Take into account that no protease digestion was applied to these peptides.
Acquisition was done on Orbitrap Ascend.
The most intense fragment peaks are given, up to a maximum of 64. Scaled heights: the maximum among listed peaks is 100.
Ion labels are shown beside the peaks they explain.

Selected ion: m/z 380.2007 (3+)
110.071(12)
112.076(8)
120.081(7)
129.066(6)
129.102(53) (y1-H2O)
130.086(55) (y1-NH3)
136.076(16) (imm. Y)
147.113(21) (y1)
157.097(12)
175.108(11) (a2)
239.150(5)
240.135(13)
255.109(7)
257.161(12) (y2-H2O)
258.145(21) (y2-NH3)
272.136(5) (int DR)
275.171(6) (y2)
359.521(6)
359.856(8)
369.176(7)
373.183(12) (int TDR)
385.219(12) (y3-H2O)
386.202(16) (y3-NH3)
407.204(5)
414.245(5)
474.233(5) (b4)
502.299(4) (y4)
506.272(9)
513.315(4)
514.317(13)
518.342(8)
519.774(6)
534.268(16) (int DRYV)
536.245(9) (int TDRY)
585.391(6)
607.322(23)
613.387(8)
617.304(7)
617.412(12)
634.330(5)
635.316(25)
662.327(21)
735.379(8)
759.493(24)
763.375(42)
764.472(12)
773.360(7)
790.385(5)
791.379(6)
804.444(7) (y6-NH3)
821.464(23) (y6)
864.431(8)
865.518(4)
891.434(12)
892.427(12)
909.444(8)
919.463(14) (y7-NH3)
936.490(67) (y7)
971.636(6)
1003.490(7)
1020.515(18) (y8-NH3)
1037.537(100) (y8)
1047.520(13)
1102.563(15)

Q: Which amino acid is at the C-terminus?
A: Residue: lysine (K).

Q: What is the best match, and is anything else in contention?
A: TTDRYVQQK
Conf.: 99%
Other candidates: none close